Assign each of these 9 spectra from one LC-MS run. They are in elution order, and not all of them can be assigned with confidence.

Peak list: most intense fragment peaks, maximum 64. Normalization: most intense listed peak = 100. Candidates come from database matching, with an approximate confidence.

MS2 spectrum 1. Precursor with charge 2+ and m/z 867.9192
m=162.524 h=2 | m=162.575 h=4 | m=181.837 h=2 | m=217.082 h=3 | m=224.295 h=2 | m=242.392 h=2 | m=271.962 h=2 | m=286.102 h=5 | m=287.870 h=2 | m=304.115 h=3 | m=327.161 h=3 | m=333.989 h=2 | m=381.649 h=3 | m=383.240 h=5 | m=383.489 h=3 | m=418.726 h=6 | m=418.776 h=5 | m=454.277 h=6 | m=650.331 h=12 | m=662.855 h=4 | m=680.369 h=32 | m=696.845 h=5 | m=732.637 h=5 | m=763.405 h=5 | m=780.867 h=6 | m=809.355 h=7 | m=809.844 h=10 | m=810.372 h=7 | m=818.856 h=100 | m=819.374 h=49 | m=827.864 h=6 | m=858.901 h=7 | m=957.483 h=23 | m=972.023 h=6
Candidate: DTSLDTKLT(+79.97)PEAHVK
Reliability: 0.85
Error: +0.1 ppm
Bonds covered: 5 of 14
Fragment ions: 383.24 -> y3 +HVK; 454.28 -> y4 +A; 680.37 -> y6 +PE; 217.08 -> b2 +DT; 304.12 -> b3 +S; 763.41 -> y7-98; 286.10 -> b3-18; 957.48 -> b9-98

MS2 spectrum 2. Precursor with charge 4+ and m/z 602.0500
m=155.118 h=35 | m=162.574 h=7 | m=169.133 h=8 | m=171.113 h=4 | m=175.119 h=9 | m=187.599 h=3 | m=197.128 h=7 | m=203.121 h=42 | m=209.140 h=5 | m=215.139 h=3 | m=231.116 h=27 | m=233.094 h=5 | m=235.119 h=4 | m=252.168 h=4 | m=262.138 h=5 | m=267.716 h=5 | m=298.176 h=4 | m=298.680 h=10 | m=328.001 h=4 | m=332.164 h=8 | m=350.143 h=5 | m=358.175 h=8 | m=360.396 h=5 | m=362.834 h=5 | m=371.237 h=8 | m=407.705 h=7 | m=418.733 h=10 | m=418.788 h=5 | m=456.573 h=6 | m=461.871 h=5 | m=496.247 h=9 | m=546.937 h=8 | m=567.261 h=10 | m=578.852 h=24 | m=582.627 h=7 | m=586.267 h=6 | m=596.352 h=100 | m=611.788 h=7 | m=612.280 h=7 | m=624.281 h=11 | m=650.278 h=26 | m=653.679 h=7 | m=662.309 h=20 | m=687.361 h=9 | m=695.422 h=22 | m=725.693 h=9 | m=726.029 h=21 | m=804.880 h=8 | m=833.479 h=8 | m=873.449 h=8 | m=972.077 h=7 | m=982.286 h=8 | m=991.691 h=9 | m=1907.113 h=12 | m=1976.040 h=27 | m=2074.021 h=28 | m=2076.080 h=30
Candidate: VMTPVTS(+79.97)GKTS(+79.97)PVKHVPQPVR
Reliability: 0.30
Could also be: VMTPVT(+79.97)SGKTS(+79.97)PVKHVPQPVR (0.25); VMTPVTSGKT(+79.97)S(+79.97)PVKHVPQPVR (0.15); VMTPVT(+79.97)S(+79.97)GKTSPVKHVPQPVR (0.05)
The peaks do not settle the modification site.
Fragment ions (top candidate): 175.12 -> y1 +R; 371.24 -> y3 +PV; 596.35 -> y5 +PQ; 298.68 -> y5^2; 695.42 -> y6 +V; 578.85 -> y10^2; 2074.02 -> y18; 725.69 -> y19^3 +T; 231.12 -> b2 +VM; 332.16 -> b3 +T; 1976.04 -> y18-98; 203.12 -> a2; 169.13 -> internal-PV-28; 197.13 -> internal-PV; 233.09 -> internal-MT; 298.18 -> internal-TPV; 726.03 -> y19^3 iso1

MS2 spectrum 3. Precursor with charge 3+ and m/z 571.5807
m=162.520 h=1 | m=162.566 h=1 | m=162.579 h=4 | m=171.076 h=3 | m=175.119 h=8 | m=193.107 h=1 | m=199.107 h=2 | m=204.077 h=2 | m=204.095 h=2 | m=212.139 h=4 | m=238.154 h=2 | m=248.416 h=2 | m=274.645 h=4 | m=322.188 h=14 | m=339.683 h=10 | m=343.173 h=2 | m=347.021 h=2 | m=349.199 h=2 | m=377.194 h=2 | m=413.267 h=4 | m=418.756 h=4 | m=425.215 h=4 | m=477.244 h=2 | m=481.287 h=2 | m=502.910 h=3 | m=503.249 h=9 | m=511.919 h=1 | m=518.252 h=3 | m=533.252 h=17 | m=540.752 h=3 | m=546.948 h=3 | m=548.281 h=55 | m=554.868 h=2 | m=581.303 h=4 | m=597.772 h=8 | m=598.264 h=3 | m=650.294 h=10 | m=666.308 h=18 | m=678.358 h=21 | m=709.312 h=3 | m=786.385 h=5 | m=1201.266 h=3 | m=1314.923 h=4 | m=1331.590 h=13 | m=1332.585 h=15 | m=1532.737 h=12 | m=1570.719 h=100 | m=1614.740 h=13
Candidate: T(+79.97)SIHNFM(+15.99)THPEFR
Reliability: 0.55
Could also be: TS(+79.97)IHNFM(+15.99)THPEFR (0.45)
The peaks do not settle the modification site.
Fragment ions (top candidate): 175.12 -> y1 +R; 322.19 -> y2 +F; 548.28 -> y4 +PE; 274.65 -> y4^2; 343.17 -> y5^2 +H; 786.39 -> y6 +T; 540.75 -> y8^2 +FM(+15.99); 597.77 -> y9^2 +N; 1331.59 -> y10 +H; 666.31 -> y10^2; 171.08 -> b2-98; 1332.59 -> y10 iso1

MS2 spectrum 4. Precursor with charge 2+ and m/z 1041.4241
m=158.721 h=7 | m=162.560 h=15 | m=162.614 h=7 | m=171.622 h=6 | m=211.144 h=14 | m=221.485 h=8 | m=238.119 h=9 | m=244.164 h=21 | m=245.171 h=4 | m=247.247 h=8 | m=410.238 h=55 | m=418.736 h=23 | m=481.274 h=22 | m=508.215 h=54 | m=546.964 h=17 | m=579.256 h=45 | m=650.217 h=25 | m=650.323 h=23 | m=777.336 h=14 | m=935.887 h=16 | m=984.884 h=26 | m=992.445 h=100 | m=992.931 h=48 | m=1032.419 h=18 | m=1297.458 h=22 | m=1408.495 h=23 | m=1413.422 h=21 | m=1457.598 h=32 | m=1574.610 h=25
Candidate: LPSASAEEDEEETDAPS(+79.97)PK
Reliability: 0.90
Error: -1.2 ppm
Bonds covered: 6 of 18
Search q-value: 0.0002
From protein: Chromosomal protein D1 (LOC113062158, A0A6P6LSW3)
Fragment ions: 244.16 -> y2 +PK; 508.22 -> y4 +PS(+79.97); 579.26 -> y5 +A; 1297.46 -> y11; 984.88 -> y18^2; 211.14 -> b2 +LP; 1574.61 -> b15; 410.24 -> y4-98; 481.27 -> y5-98; 1408.50 -> y12-18; 1457.60 -> y13-98; 935.89 -> y18-98^2; 992.45 -> prec-98^2; 1032.42 -> prec-18^2

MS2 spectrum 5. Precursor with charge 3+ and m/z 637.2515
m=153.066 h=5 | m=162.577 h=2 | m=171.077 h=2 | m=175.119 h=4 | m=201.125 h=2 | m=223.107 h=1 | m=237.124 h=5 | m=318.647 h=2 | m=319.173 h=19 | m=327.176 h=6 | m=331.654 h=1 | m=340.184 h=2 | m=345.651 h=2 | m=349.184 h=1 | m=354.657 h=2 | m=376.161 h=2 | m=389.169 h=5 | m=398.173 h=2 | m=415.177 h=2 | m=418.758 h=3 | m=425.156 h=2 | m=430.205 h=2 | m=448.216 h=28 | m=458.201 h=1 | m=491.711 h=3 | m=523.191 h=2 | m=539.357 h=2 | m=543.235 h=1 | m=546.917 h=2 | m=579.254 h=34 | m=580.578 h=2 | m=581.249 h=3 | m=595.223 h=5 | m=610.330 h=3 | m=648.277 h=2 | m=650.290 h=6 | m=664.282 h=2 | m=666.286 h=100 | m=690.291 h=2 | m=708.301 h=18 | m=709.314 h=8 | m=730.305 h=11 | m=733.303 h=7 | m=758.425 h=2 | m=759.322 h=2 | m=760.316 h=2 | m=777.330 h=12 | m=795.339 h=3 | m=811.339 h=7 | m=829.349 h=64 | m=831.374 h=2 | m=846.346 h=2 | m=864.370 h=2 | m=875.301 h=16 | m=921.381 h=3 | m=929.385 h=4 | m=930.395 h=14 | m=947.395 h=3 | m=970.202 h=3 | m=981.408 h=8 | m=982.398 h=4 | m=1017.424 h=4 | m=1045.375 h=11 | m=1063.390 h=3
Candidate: S(+79.97)RTTS(+79.97)LSSTYSMEGSR
Reliability: 0.40
Could also be: S(+79.97)RTT(+79.97)SLSSTYSMEGSR (0.25); SRT(+79.97)TS(+79.97)LSSTYSMEGSR (0.20); SRT(+79.97)T(+79.97)SLSSTYSMEGSR (0.10)
The peaks do not settle the modification site.
Fragment ions (top candidate): 175.12 -> y1 +R; 319.17 -> y3 +GS; 448.22 -> y4 +E; 579.25 -> y5 +M; 666.29 -> y6 +S; 829.35 -> y7 +Y; 415.18 -> y7^2; 930.40 -> y8 +T; 1017.42 -> y9 +S; 425.16 -> b3 +S(+79.97)RT; 430.21 -> y4-18; 648.28 -> y6-18; 811.34 -> y7-18; 327.18 -> b3-98; 595.22 -> b5-98; 708.30 -> b6-98; 354.66 -> b6-98^2; 795.34 -> b7-98; 875.30 -> b7-18; 398.17 -> b7-98^2; 1063.39 -> b9-18; 201.13 -> internal-LS

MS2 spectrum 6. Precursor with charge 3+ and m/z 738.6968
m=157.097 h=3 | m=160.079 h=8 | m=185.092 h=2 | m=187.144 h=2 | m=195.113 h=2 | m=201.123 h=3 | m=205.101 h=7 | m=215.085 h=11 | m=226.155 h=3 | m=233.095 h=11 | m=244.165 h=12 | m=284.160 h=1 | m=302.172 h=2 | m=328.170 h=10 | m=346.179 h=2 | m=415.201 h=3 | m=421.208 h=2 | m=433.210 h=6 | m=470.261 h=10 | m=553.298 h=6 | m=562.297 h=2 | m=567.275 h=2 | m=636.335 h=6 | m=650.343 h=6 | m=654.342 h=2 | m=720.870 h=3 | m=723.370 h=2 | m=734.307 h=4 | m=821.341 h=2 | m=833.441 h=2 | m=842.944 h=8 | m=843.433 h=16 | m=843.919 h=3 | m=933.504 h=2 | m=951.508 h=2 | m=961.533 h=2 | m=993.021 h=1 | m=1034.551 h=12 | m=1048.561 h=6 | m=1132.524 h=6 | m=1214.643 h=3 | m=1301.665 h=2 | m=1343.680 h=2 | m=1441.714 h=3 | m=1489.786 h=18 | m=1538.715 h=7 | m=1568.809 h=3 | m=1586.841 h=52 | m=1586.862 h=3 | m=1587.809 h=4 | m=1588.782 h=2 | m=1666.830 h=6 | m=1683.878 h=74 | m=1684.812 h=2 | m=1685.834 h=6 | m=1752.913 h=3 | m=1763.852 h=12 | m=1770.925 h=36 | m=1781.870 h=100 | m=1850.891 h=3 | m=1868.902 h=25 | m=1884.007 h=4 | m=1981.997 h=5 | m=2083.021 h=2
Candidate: MTISPPPETKPTLS(+79.97)PSPEPK
Reliability: 0.50
Could also be: MTISPPPETKPTLSPS(+79.97)PEPK (0.45)
The peaks do not settle the modification site.
From protein: Uncharacterized protein LOC113116427 (LOC113116427, A0A6P6R3P4)
Fragment ions (top candidate): 244.17 -> y2 +PK; 470.26 -> y4 +PE; 654.34 -> y6 +PS; 821.34 -> y7 +S(+79.97); 1132.52 -> y10 +PTL; 1684.81 -> y15; 1781.87 -> y16 +P; 1868.90 -> y17 +S; 1982.00 -> y18 +I; 2083.02 -> y19 +T; 233.10 -> b2 +MT; 346.18 -> b3 +I; 433.21 -> b4 +S; 226.16 -> y2-18; 636.34 -> y6-18; 723.37 -> y7-98; 1034.55 -> y10-98; 1489.79 -> y14-98; 1586.84 -> y15-98; 1683.88 -> y16-98; 1763.85 -> y16-18; 1770.93 -> y17-98; 1850.89 -> y17-18; 1884.01 -> y18-98; 993.02 -> y19-98^2; 215.09 -> b2-18; 328.17 -> b3-18; 415.20 -> b4-18; 205.10 -> a2; 157.10 -> internal-SP-28; 185.09 -> internal-SP; 195.11 -> internal-PP; 201.12 -> internal-IS; 284.16 -> internal-TIS-18; 302.17 -> internal-TIS; 421.21 -> internal-PPPE; 553.30 -> internal-PPETK

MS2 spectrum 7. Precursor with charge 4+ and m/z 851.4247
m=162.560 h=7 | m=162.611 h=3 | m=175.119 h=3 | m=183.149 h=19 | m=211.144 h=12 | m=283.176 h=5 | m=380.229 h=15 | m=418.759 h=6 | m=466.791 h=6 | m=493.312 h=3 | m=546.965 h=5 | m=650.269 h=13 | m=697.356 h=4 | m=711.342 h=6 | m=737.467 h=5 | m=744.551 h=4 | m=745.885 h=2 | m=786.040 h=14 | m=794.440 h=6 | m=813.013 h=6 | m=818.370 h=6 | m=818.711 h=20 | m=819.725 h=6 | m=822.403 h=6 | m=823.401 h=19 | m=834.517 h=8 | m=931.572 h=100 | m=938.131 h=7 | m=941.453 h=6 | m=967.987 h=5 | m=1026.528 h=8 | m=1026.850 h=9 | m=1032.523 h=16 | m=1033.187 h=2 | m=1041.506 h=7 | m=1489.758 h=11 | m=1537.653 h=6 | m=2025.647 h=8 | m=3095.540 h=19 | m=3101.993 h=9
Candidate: LPPGKPSAGDVNRPFS(+79.97)PPVHSSS(+79.97)PPPLAPLAR
Reliability: 0.15
Could also be: LPPGKPSAGDVNRPFSPPVHS(+79.97)SS(+79.97)PPPLAPLAR (0.10); LPPGKPS(+79.97)AGDVNRPFSPPVHSSS(+79.97)PPPLAPLAR (0.10); LPPGKPSAGDVNRPFS(+79.97)PPVHS(+79.97)SSPPPLAPLAR (0.05)
The peaks do not settle the modification site.
Fragment ions (top candidate): 175.12 -> y1 +R; 737.47 -> y7; 834.52 -> y8 +P; 931.57 -> y9 +P; 211.14 -> b2 +LP; 493.31 -> b5 +PGK; 745.89 -> y14-18^2; 183.15 -> a2; 283.18 -> internal-PGK; 380.23 -> internal-PPGK

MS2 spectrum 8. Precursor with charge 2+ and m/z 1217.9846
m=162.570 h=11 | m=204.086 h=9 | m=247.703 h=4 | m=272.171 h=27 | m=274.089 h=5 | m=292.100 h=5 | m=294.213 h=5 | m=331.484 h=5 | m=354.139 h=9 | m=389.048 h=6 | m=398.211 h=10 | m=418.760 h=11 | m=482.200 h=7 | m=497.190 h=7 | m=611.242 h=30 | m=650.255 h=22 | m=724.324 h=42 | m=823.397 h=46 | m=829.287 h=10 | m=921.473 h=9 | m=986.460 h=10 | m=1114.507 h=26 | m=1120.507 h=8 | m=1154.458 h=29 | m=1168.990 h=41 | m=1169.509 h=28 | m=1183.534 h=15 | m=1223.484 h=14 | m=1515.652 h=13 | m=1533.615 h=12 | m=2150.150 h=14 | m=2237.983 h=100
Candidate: TDHGAEIVYQS(+79.97)PDISMDGS(+79.97)PR
Reliability: 0.95
Error: -0.1 ppm
Bonds covered: 10 of 20
Fragment ions: 272.17 -> y2 +PR; 829.29 -> y7; 1154.46 -> y10 +PDI; 354.14 -> b3 +TDH; 482.20 -> b5 +GA; 611.24 -> b6 +E; 724.32 -> b7 +I; 823.40 -> b8 +V; 986.46 -> b9 +Y; 1114.51 -> b10 +Q; 398.21 -> y4-98; 1223.48 -> y11-98; 1183.53 -> b11-98; 1168.99 -> prec-98^2

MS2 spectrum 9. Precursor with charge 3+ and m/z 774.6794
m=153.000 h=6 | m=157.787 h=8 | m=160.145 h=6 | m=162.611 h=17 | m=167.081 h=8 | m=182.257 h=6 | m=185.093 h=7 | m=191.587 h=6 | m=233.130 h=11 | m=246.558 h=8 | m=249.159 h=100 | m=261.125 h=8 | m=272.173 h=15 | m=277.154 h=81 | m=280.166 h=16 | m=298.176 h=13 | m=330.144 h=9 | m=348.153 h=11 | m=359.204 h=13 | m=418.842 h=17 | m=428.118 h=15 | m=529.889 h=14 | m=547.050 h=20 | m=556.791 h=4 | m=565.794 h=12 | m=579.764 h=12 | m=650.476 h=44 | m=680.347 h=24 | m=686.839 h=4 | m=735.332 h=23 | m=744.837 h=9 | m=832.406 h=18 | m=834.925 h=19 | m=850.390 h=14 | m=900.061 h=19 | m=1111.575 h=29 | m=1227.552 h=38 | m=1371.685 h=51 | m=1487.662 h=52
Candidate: YIYPSLPYS(+79.97)PITS(+79.97)PHSSPR
Reliability: 0.60
Could also be: YIYPSLPYS(+79.97)PIT(+79.97)SPHSSPR (0.10); YIYPSLPYSPIT(+79.97)S(+79.97)PHSSPR (0.10); YIYPSLPY(+79.97)SPITS(+79.97)PHSSPR (0.05)
The peaks do not settle the modification site.
Fragment ions (top candidate): 272.17 -> y2 +PR; 359.20 -> y3 +S; 680.35 -> y6 +PHS; 579.76 -> y10^2; 277.15 -> b2 +YI; 1227.55 -> y11-98; 1487.66 -> y13-98; 249.16 -> a2; 167.08 -> internal-PS-18; 185.09 -> internal-PS; 233.13 -> internal-YP-28; 261.13 -> internal-YP; 280.17 -> internal-PSL-18; 298.18 -> internal-PSL; 330.14 -> internal-YPS-18; 348.15 -> internal-YPS; 428.12 -> internal-PYS(+79.97)

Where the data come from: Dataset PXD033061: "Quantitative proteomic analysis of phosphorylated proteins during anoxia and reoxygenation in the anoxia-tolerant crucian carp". Taxon: Carassius carassius. Sample conditions: material: brain; extract: phosphopeptides (TiO2 enrichment). Digestion was done with trypsin. Source instrument: Q Exactive.